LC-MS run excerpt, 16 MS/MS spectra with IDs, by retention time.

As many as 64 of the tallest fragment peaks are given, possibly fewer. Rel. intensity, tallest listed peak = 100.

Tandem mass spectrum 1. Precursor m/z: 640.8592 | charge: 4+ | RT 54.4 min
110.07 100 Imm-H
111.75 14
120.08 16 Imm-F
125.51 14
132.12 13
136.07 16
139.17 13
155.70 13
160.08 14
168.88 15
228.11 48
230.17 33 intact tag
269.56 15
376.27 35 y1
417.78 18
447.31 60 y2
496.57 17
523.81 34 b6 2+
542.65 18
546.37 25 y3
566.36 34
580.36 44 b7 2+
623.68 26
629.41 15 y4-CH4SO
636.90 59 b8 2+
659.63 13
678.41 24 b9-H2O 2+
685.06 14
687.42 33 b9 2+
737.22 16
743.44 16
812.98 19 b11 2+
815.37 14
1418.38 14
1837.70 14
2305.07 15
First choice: [TMT6plex]-AGK[TMT6plex]FPSLLTHNENM[Oxidation]VAK[TMT6plex]
Certainty: 99%
Precursor error: -14.6 ppm
Protein's organism: Mus musculus
Order taken from the database: A1-S6, H10-N11, E12-M14

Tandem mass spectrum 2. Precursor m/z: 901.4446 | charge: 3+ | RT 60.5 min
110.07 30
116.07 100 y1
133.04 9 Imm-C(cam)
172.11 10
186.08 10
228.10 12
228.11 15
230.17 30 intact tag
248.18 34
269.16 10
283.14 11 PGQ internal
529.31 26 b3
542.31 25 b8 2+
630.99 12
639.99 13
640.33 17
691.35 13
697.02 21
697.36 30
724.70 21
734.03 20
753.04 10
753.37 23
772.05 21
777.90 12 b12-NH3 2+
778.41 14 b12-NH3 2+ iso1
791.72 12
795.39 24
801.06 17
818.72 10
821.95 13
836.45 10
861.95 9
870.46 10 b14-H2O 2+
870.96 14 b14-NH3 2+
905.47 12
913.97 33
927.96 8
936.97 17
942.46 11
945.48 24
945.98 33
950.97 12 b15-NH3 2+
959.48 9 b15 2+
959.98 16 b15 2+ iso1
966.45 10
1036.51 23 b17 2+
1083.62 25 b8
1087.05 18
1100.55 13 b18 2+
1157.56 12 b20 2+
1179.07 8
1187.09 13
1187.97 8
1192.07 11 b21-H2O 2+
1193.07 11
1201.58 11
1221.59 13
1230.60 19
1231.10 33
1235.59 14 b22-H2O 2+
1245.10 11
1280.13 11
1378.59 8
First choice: [TMT6plex]-ALDRVLADRTAC[Carbamidomethyl]VSC[Carbamidomethyl]PGQGGSSVP
Certainty: 90%
Precursor error: -13.3 ppm
Protein's organism: Mus musculus
Order taken from the database: A1-D3, R4-D8, R9-C15, P16-G17, S21-V23

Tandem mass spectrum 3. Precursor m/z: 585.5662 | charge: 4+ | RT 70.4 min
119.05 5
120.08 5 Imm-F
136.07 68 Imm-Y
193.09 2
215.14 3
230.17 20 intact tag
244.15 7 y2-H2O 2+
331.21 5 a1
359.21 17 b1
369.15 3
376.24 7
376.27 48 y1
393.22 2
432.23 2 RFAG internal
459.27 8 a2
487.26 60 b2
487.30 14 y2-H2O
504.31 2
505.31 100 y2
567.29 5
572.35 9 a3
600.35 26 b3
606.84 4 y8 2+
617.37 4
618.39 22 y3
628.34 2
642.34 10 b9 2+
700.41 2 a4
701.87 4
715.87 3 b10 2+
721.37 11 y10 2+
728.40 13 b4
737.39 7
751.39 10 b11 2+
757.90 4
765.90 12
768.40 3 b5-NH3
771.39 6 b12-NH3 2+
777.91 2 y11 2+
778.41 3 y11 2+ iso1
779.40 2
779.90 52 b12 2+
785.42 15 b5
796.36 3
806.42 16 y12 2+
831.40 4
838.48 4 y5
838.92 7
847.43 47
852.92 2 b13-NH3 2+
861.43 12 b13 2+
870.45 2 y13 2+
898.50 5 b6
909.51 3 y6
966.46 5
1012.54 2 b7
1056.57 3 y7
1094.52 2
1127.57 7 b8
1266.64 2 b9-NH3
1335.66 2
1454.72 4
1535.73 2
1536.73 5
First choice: [TMT6plex]-EQLQGLNDRFAGYIEK[TMT6plex]
Certainty: 99%
Precursor error: -14.1 ppm
Protein's organism: Mus musculus
Order taken from the database: none

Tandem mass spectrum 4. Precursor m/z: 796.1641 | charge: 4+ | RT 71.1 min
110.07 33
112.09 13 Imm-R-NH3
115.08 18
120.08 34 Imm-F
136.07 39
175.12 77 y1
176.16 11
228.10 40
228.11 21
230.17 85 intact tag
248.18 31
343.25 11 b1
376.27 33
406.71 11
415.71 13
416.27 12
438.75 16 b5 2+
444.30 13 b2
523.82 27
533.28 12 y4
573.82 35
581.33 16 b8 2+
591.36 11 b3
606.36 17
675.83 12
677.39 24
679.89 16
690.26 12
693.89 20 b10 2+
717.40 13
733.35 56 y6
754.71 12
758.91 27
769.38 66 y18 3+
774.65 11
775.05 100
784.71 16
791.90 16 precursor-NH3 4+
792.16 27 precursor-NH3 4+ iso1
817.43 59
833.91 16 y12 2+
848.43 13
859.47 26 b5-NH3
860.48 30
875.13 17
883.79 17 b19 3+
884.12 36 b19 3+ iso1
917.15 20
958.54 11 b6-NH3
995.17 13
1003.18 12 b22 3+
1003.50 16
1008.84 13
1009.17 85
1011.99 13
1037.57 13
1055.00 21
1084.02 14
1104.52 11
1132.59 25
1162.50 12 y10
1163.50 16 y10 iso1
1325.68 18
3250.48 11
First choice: [TMT6plex]-LTFREVVSPQEFK[TMT6plex]QGEDAEVVC[Carbamidomethyl]R
Certainty: 99%
Precursor error: -11.6 ppm
Protein's organism: Mus musculus
Order taken from the database: R4-E5, V6-S8, P9-Q10, F12-K13, Q14-D17, A18-E19, V20-C22

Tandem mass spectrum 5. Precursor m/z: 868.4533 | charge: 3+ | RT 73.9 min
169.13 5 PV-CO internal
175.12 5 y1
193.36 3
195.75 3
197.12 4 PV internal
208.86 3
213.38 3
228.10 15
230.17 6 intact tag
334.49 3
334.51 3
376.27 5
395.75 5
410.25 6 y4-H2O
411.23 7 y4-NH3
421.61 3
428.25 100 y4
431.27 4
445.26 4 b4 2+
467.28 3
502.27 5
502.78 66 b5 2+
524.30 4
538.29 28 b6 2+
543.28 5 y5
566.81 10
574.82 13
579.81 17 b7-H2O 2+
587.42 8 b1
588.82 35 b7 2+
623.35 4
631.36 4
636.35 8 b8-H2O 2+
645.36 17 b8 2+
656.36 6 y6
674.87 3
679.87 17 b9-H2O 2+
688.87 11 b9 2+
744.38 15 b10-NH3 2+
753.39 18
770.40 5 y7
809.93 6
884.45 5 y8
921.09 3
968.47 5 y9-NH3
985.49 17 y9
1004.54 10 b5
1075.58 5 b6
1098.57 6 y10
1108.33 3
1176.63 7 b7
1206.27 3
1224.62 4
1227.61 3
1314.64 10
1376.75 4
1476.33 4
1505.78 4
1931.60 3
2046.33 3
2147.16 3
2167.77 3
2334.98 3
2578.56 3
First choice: [TMT6plex]-K[TMT6plex]AC[Carbamidomethyl]ADATLSQITNNIDPVGR via the M+1 peak
Certainty: 90%
Order taken from the database: A2-A4, P17-G19

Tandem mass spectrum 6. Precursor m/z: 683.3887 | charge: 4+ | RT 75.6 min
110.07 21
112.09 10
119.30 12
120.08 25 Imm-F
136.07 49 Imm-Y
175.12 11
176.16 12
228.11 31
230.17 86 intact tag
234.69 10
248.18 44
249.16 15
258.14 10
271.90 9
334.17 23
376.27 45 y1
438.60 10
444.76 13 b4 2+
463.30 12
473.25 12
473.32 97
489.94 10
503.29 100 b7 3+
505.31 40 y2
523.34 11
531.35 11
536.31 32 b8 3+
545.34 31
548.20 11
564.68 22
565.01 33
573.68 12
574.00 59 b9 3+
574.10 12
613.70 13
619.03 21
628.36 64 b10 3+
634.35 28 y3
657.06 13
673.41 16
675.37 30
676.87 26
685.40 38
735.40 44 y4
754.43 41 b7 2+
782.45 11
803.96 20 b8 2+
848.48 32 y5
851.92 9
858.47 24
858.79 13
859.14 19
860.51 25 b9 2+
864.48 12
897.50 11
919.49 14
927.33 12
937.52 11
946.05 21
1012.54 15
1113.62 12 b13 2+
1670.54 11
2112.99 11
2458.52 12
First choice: [TMT6plex]-EGK[TMT6plex]DFK[TMT6plex]DVIYLTEEK[TMT6plex]
Certainty: 99%
Precursor error: -14.8 ppm
Protein's organism: Mus musculus
Order taken from the database: E1-D4, F5-D7

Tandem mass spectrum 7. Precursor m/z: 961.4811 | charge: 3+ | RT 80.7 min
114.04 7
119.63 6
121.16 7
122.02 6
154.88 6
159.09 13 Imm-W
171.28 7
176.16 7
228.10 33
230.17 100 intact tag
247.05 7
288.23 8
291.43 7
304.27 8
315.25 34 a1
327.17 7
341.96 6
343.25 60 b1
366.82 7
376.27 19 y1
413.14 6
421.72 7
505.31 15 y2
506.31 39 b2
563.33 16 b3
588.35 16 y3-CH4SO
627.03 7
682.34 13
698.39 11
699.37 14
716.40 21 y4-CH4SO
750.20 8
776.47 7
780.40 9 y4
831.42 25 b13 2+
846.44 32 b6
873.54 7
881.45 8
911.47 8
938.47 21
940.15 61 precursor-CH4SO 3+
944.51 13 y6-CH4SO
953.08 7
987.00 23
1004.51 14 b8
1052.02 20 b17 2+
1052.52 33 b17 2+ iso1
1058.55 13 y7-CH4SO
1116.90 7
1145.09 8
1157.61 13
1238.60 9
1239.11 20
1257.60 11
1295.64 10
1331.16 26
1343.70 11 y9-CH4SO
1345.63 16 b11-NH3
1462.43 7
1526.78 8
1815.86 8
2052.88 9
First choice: [TMT6plex]-IYGPADSASRDLWVNIDQM[Oxidation]EK[TMT6plex]
Certainty: 90%
Precursor error: -16.3 ppm
Protein's organism: Mus musculus
Order taken from the database: P4-D6, S7-A8, S9-W13, V14-D17, Q18-M19

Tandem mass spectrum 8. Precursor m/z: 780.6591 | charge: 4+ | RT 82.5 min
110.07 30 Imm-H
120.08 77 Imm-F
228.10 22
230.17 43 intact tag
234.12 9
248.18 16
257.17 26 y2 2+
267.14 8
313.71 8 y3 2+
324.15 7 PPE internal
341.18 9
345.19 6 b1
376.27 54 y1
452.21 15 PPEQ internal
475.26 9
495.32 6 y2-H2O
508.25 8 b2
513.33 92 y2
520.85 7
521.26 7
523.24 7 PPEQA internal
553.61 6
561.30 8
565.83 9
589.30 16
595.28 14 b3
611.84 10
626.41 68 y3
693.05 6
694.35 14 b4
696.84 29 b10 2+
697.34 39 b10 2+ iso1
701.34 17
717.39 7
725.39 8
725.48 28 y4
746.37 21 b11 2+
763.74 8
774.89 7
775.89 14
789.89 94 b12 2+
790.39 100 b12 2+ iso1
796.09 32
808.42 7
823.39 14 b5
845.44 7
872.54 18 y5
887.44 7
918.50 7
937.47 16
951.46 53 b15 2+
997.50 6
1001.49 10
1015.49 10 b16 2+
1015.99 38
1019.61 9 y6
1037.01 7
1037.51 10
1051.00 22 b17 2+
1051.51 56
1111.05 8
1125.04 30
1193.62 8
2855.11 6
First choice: [TMT6plex]-DYSVELQRGDVSPPEQAFFVLHK[TMT6plex]
Certainty: 99%
Precursor error: -13.5 ppm
Protein's organism: Mus musculus
Order taken from the database: L6-D10, P13-E15

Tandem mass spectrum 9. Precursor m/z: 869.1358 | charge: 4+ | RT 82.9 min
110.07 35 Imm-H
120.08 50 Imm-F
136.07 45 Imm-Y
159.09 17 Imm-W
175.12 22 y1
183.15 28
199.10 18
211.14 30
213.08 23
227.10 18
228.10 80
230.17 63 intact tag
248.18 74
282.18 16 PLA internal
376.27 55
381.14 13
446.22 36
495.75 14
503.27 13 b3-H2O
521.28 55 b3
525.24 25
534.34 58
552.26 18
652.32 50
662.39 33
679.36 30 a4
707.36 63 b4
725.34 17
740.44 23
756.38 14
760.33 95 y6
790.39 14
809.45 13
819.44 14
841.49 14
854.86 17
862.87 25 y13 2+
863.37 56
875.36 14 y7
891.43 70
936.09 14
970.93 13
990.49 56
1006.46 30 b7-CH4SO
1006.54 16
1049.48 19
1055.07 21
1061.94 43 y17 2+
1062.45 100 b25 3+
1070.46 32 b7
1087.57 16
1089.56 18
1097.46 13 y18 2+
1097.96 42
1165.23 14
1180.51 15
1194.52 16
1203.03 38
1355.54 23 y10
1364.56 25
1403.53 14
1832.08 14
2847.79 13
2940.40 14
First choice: [TMT6plex]-FGSWM[Oxidation]TDPLAPEGDNRVWYMDGYHNNR
Certainty: 90%
Precursor error: -11.9 ppm
Protein's organism: Mus musculus
Order taken from the database: F1-S3, M5-D7, P8-L9, P11-D14, N15-V17, W18-M20, G22-N25

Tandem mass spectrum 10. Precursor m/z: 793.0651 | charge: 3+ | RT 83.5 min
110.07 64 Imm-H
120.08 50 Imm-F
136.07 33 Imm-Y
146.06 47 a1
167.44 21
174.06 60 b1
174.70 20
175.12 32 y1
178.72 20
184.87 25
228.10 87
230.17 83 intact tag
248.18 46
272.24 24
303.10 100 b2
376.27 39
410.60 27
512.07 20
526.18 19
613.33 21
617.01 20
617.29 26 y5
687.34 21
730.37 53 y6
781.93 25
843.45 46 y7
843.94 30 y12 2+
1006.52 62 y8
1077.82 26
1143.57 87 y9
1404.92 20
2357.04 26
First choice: [Acetyl]-MELFQAK[TMT6plex]DHYILQQGER
Certainty: 99%
Precursor error: -15.3 ppm
Protein's organism: Mus musculus
Order taken from the database: L3-Q5, A6-D8, Q13-E16

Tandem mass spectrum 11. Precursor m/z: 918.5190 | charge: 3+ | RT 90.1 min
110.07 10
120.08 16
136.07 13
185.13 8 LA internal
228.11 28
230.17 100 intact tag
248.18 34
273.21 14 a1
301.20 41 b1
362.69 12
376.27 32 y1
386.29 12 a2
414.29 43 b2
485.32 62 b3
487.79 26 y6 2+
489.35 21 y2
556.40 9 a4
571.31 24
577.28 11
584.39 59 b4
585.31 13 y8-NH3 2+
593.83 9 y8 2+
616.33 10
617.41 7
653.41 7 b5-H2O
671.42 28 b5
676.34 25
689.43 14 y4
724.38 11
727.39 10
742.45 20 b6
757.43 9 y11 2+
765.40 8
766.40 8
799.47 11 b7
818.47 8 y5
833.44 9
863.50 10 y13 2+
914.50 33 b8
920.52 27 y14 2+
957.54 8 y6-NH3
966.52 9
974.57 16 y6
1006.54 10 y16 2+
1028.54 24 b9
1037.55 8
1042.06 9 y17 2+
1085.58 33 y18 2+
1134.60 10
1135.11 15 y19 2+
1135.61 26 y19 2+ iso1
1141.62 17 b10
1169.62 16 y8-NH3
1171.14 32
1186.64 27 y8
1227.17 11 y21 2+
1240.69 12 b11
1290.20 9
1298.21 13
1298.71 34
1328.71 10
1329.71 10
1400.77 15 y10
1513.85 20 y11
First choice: [TMT6plex]-ALAVSAGDNLVLTLPDREAELK[TMT6plex]
Certainty: 99%
Precursor error: -14.1 ppm
Order taken from the database: T13-L14, P15-D16, A19-E20

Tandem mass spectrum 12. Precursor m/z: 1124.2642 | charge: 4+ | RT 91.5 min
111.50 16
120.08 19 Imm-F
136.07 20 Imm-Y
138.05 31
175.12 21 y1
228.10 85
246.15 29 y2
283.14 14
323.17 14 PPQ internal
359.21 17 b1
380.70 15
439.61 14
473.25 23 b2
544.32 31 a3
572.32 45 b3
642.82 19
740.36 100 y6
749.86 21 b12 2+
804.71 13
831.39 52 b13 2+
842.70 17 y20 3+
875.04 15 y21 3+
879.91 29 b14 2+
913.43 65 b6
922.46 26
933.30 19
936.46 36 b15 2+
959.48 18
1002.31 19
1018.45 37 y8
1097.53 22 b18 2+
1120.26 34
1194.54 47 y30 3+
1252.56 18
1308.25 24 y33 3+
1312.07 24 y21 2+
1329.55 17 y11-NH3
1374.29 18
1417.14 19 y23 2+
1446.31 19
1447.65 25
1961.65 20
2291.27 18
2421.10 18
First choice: [TMT6plex]-ENVPEDSRPSTGYPLPPQIFNEC[Carbamidomethyl]QYRGDYDAFFEAR
Certainty: 90%
Precursor error: -13.0 ppm
Protein's organism: Mus musculus
Order taken from the database: P4-D6, S7-G12, P17-Q18, I19-D28, Y29-D30, A31-E34

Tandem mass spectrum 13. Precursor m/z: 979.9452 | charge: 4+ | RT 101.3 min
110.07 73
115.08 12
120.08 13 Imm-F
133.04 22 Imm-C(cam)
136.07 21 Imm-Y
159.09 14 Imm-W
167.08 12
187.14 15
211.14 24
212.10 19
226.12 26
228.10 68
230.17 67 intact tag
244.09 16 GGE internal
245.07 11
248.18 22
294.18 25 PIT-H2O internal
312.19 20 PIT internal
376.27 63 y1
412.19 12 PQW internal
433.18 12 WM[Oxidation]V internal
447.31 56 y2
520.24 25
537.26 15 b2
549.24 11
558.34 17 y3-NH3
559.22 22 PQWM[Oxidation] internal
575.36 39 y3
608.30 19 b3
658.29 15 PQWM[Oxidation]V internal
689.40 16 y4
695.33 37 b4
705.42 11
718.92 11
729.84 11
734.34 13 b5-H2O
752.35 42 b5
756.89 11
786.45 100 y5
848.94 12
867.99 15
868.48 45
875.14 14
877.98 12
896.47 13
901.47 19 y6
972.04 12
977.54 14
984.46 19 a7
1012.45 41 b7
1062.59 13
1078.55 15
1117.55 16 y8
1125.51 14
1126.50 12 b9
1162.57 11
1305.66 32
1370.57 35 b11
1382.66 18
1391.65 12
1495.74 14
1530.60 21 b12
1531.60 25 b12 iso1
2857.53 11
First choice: [TMT6plex]-FC[Carbamidomethyl]ASGPYGGEDC[Carbamidomethyl]PQWM[Oxidation]VPITISTSEDPNQAK[TMT6plex]
Certainty: 90%
Precursor error: -16.4 ppm
Protein's organism: Mus musculus
Order taken from the database: F1-C2, P6-Y7, E10-D11, P13-T23, S24-E25

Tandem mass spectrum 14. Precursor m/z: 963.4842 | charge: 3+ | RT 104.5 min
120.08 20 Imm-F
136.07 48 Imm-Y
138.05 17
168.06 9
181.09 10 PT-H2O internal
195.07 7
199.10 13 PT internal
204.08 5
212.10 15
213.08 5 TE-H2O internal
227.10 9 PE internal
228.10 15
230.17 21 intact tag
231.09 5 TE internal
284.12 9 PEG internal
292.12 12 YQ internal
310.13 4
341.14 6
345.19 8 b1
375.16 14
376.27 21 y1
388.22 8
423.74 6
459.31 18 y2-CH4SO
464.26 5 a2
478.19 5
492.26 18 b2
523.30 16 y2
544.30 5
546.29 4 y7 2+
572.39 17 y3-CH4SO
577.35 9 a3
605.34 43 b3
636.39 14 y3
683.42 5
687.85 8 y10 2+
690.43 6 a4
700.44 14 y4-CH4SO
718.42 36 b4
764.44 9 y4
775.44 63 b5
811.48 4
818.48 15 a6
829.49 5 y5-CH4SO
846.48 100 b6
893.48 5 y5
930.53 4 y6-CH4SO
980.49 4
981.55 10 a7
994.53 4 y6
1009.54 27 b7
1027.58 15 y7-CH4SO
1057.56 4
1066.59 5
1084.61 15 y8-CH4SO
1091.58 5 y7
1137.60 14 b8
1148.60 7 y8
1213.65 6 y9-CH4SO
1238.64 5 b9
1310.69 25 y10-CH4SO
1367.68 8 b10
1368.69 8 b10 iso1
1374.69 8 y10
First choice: [TMT6plex]-DFLLGAYQTEFPEGPTEQLM[Oxidation]K[TMT6plex]
Certainty: 99%
Precursor error: -14.2 ppm
Protein's organism: Mus musculus
Order taken from the database: P12-E13

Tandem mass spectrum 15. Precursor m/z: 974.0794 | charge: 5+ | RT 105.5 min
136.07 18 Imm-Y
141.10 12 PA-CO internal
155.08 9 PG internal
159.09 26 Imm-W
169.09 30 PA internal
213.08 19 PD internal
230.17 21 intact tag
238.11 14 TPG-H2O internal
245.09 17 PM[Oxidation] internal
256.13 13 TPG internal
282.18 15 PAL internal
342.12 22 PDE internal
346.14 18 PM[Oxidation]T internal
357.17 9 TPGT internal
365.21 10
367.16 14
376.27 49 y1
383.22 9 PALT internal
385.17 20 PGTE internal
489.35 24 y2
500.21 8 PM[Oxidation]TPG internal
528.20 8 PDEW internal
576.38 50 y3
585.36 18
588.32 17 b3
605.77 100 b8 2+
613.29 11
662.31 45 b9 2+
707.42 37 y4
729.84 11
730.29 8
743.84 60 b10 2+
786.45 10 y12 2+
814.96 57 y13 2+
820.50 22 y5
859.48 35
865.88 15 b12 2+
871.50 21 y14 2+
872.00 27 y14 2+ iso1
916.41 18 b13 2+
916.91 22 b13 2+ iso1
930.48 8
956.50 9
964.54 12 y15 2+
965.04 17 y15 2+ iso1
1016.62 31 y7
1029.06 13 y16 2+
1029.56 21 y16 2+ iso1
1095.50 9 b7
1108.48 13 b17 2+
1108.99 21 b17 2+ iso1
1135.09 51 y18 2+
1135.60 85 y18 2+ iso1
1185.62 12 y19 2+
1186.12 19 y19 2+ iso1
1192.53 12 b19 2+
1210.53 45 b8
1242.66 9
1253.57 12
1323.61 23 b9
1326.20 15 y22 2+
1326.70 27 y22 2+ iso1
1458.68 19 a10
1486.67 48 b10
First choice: [TMT6plex]-RSDSYQEDIYPM[Oxidation]TPGTEPALTPDEWLGGINRDPVLMSLK[TMT6plex]
Certainty: 99%
Precursor error: -14.2 ppm
Protein's organism: Mus musculus
Order taken from the database: R1-D3, S4-E7, P11-M12, P14-E17, P18-A19, P22-D23, G28-D32, P33-V34

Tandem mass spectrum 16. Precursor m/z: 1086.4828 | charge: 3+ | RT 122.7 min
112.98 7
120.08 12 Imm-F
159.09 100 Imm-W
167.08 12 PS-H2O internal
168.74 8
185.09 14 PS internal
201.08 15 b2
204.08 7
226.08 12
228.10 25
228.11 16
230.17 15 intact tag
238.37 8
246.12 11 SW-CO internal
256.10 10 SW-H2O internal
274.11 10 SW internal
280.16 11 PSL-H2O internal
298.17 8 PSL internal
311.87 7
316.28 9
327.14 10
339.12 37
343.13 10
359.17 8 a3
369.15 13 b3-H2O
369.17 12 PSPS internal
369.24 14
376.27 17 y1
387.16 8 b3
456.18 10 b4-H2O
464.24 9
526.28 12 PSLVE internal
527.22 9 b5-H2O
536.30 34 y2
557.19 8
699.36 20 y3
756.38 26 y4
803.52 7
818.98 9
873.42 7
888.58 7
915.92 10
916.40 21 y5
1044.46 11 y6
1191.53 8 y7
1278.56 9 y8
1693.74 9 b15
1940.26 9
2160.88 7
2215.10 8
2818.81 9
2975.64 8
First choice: [Acetyl]-ASWSAPSPSLVEYFEGQTSFQC[Carbamidomethyl]GYC[Carbamidomethyl]K[TMT6plex]
Certainty: 90%
Precursor error: -12.8 ppm
Protein's organism: Mus musculus
Order taken from the database: A1-S2, S4-E15, G16-T18

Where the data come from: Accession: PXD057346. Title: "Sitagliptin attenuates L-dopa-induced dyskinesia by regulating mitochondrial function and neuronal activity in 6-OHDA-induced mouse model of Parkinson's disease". Origin (species): Mus musculus. The study tests whether sitagliptin, an antidiabetic drug, reduces L-dopa-induced dyskinesia in a mouse model of Parkinson's disease made by unilateral 6-OHDA lesion. Lesioned mice received L-dopa with vehicle or with sitagliptin for 11 days, and striatal proteomes were compared by TMT 11-plex labelling with high-pH fractionation. Enzymatic digestion was performed using trypsin. Instrument: Orbitrap Exploris 240 (fragmentation by HCD).